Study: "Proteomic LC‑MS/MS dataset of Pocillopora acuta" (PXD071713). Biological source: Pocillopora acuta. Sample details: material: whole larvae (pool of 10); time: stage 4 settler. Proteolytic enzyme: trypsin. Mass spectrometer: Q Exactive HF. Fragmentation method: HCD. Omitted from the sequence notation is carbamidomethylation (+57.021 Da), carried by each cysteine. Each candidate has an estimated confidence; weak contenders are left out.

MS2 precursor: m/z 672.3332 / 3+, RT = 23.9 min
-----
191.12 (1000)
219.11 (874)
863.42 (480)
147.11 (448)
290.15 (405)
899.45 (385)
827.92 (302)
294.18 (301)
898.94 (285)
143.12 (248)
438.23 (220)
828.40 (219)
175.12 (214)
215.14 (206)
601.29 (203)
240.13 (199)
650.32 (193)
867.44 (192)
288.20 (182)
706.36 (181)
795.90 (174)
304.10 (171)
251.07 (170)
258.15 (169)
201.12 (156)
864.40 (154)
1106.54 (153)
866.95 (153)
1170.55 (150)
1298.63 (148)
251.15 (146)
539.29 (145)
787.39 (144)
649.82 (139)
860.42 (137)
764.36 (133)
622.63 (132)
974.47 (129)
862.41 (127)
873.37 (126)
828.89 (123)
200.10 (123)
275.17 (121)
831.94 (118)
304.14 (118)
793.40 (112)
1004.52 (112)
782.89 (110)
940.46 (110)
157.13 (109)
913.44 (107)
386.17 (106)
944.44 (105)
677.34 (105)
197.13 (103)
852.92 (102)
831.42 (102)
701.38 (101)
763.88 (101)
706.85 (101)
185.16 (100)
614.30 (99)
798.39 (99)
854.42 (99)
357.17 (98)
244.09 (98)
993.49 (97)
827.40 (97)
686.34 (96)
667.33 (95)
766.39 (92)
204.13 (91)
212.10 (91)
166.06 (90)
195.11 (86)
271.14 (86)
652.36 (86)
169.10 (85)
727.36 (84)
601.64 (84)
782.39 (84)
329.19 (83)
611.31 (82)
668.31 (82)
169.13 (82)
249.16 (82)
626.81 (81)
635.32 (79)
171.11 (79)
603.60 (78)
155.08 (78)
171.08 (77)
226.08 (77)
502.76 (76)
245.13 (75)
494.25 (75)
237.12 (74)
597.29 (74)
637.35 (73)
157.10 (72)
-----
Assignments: 147.11 y1 +K; 275.17 y2 +Q; 438.23 y3 +Y; 539.29 y4 +T; 652.36 y5 +L; 1170.55 y9; 1298.63 y10 +K; 649.82 y10++; 706.36 y11++ +I; 763.88 y12++ +D; 827.92 y14++ +GA; 863.42 y15++ +A; 898.94 y16++ +A; 219.11 b2 +AF; 290.15 b3 +A; 258.15 y2-NH3; 831.42 y15-CH4SO++; 854.42 y15-H2O++; 866.95 y16-CH4SO++; 862.41 b16-NH3++; 191.12 a2; 200.10 int AAG; 244.09 int GAD; 271.14 int AAGA; 357.17 int GADI; 899.45 y16++ M+1
Possible sequences:
1. AFAAGADIKEM(+15.99)QNLTYQK	very high, 99%
Matched intensity: 43%
Cleavages seen: 12 of 17
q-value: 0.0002
Order not fixed by the main ion series: A1-F2, G5-A6, E10-N13